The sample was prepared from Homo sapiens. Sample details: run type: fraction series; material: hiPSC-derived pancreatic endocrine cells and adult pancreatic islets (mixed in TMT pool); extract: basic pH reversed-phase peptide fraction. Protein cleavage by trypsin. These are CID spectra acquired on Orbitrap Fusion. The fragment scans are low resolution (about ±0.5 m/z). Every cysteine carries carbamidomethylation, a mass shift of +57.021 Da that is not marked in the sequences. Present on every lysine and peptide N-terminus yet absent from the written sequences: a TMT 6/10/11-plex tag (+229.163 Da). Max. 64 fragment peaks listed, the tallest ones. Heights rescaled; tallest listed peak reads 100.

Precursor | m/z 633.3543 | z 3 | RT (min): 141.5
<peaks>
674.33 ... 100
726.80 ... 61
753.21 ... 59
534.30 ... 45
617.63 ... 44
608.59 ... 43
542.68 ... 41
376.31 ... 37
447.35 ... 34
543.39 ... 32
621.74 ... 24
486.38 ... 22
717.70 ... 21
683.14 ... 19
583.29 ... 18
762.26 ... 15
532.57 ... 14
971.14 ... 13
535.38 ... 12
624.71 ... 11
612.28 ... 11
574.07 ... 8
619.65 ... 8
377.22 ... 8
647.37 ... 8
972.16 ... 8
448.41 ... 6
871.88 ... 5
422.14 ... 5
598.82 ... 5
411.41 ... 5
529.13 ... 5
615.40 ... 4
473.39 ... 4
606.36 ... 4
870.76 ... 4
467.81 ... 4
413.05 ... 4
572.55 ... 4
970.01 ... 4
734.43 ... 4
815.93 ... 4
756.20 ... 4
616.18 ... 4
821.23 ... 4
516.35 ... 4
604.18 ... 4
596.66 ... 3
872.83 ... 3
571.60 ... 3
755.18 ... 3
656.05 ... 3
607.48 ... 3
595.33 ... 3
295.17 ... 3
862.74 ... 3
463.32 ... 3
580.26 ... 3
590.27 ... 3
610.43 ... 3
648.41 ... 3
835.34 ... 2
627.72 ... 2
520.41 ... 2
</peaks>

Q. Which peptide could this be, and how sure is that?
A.
- ACVNFLETSLSAK - 99%

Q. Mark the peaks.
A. 674.33 b4, 726.80 b11++, 534.30 y3, 376.31 y1, 447.35 y2, 683.14 b10++, 583.29 b8++, 762.26 b12++, 532.57 b7++, 535.38 y3 M+1, 574.07 b8-H2O++, 377.22 y1 M+1, 647.37 y4, 448.41 y2 M+1, 467.81 b6++, 734.43 y5, 516.35 y3-H2O, 648.41 y4 M+1

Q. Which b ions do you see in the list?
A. b4, b6, b7, b8, b10, b11 and b12.

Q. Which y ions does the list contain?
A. y1, y2, y3, y4 and y5.

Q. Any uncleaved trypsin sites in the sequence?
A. Missed cleavages: none.

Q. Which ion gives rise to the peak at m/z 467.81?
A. The annotation at m/z 467.81 is b6++, which stands for the first 6 residues (ACVNFL), charge 2+.